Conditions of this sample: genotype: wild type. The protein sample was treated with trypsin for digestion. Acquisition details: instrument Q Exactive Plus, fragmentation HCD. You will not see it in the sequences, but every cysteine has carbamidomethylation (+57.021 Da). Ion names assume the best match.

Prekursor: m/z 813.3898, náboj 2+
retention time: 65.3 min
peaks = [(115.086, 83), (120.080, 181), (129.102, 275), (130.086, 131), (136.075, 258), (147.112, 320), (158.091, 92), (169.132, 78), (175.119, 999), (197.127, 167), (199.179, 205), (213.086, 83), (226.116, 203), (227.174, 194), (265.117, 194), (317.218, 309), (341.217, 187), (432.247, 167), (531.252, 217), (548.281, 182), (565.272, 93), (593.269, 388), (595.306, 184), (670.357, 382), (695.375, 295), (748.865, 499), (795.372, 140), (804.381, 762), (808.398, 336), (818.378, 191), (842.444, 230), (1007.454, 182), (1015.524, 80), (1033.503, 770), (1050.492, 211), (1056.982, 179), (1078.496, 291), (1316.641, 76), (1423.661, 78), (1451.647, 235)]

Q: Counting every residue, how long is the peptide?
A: 13 residues in total.

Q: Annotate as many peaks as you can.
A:
175.12 → y_1
548.28 → y_4
808.40 → y_6
1033.50 → y_8
595.31 → y_9 2+
748.87 → y_12 2+
593.27 → b_5
818.38 → b_7
1078.50 → b_9
1451.65 → b_12
158.09 → y_1-NH3
531.25 → y_4-NH3
1316.64 → y_11-NH3
265.12 → a_2
565.27 → a_5
1050.49 → a_9
1423.66 → a_12
804.38 → p-H2O 2+
226.12 → int(PQ)
120.08 → F immonium
136.08 → Y immonium

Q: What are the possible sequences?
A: EYSGRPQPYPFER
Confidence: confident, 99%